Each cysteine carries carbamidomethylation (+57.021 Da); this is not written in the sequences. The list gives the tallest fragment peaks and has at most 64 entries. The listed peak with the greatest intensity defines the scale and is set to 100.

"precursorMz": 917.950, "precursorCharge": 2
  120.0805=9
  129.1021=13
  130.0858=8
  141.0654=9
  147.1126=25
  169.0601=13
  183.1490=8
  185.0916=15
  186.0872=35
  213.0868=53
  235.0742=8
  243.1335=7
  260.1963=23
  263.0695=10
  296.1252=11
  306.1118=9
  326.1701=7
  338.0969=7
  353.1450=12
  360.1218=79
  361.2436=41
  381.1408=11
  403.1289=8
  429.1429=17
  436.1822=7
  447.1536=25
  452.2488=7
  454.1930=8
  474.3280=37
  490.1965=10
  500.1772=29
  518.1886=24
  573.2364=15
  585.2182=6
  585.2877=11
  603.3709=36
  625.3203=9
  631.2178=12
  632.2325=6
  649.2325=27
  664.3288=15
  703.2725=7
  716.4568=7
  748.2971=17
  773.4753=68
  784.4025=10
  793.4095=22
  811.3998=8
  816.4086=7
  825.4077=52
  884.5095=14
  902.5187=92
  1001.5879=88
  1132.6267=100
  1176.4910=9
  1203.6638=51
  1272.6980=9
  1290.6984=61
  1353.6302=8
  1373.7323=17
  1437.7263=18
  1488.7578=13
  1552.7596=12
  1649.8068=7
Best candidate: ANPDM(+15.99)ASMVEGIELTLK (moderate); or ANPDM(+15.99)SAMVEGIELTLK (very weak)
Neutral mass: 1833.885 Da
Assignments for the leading candidate: y10 = 1132.6267, y8 = 902.5187, y9 = 1001.5879, int PDM(+15.99) = 360.1218, y7 = 773.4753, y12 = 1290.6984, int PD = 213.0868, y15²⁺ = 825.4077, y3 = 361.2436, y4 = 474.3280, y5 = 603.3709, b2 = 186.0872, int PDM(+15.99)ASM = 649.2325, y1 = 147.1126, int PDM(+15.99)AS = 518.1886, y2 = 260.1963, y15-CH4SO²⁺ = 793.4095, y13 = 1437.7263, y13-CH4SO = 1373.7323, int PD-CO = 185.0916, y8-H2O = 884.5095, y14-CH4SO = 1488.7578, b2-NH3 = 169.0601, y1-H2O = 129.1021, y14 = 1552.7596, b4-NH3 = 381.1408, int DM(+15.99) = 263.0695, int M(+15.99)AS = 306.1118, y1-NH3 = 130.0858, int DM(+15.99)-CO = 235.0742, y6 = 716.4568, y15 = 1649.8068, b7 = 703.2725, int IE = 243.1335, y15-H2O²⁺ = 816.4086

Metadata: Cleavage enzyme: trypsin. Instrument and fragmentation method: Q Exactive, HCD.